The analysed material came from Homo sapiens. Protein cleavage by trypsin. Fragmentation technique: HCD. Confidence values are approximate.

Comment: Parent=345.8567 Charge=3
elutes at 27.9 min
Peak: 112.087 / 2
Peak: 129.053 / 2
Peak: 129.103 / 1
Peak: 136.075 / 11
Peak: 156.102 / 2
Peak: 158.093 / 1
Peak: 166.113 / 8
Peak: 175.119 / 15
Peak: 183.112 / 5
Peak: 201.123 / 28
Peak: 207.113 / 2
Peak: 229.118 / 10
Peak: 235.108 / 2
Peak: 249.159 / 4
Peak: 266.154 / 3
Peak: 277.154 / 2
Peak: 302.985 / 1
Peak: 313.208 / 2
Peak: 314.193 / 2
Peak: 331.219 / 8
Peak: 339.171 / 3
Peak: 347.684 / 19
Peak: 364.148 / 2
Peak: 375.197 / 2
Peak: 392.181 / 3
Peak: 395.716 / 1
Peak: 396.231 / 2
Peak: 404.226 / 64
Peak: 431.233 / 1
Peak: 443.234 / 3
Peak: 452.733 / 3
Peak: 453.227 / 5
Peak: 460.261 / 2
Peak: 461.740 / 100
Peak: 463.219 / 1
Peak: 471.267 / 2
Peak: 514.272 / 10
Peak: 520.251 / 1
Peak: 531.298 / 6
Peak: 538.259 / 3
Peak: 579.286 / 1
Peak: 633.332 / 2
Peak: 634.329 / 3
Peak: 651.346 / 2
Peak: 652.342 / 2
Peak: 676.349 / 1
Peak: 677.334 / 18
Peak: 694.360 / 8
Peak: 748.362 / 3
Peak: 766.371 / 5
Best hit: IDIYAERR
Reliability: almost certain, 99%
Theoretical neutral mass: 1034.5509 Da
Bond coverage: 7 of 7
From protein: ATPase MORC2 (MORC2, Q9Y6X9)
Taxon: Homo sapiens
Order taken from the database: none
Assigned peaks:
175.119: y1
331.219: y2
166.113: y2 2+
460.261: y3
531.298: y4
266.154: y4 2+
694.360: y5
347.684: y5 2+
404.226: y6 2+
461.740: y7 2+
229.118: b2
158.093: y1-NH3
313.208: y2-H2O
314.193: y2-NH3
443.234: y3-NH3
514.272: y4-NH3
676.349: y5-H2O
677.334: y5-NH3
339.171: y5-NH3 2+
395.716: y6-NH3 2+
452.733: y7-H2O 2+
453.227: y7-NH3 2+
201.123: a2
207.113: int. YA-CO
235.108: int. YA
249.159: int. IY-CO
277.154: int. IY
364.148: int. YAE
392.181: int. DIY
463.219: int. DIYA
520.251: int. YAER
112.087: imm R-NH3
136.075: imm Y